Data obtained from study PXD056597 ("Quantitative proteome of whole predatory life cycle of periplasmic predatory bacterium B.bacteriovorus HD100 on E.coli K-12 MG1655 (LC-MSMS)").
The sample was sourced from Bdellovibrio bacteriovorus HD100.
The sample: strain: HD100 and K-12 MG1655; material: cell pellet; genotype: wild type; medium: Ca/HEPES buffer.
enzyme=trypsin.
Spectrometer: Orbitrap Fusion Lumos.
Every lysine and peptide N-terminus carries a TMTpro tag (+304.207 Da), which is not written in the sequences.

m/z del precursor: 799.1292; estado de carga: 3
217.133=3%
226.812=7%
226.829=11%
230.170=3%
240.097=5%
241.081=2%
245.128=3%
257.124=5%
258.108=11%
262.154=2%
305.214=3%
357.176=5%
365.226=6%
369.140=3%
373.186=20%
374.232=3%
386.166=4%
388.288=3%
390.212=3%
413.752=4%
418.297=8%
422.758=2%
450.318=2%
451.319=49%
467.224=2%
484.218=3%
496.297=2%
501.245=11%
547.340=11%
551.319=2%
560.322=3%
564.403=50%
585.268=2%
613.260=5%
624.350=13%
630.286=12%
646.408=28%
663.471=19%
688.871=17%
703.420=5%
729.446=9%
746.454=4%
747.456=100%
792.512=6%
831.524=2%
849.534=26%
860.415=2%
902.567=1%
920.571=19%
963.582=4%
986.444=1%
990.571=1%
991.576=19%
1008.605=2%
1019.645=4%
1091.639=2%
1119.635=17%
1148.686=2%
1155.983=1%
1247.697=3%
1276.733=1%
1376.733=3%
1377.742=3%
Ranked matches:
#1 LEVTPFQQEVAGEVLK, 99%
Chemical formula: C97[13C]14H181N21[15N]4O32; Bond coverage: 14 of 15; From protein: UvrABC system protein A (uvrA, Q6MRC9); Species: Bdellovibrio bacteriovorus; Order taken from the database: P5-F6
Annotated peaks: 451.319 (y1) | 564.403 (y2) | 663.471 (y3) | 792.512 (y4) | 849.534 (y5) | 920.571 (y6) | 1019.645 (y7) | 1148.686 (y8) | 1276.733 (y9) | 418.297 (b1) | 547.340 (b2) | 646.408 (b3) | 747.456 (b4) | 991.576 (b6) | 1119.635 (b7) | 1247.697 (b8) | 1376.733 (b9) | 831.524 (y5-18) | 902.567 (y6-18) | 729.446 (b4-18) | 963.582 (a6) | 1091.639 (a7) | 217.133 (int(PF-28)) | 240.097 (int(QE-18)) | 245.128 (int(PF)) | 257.124 (int(QQ)) | 258.108 (int(QE)) | 357.176 (int(QEV)) | 373.186 (int(PFQ)) | 386.166 (int(QQE)) | 501.245 (int(PFQQ)) | 630.286 (int(PFQQE)) | 305.214 (tag ion) | 1377.742 (b9 13C)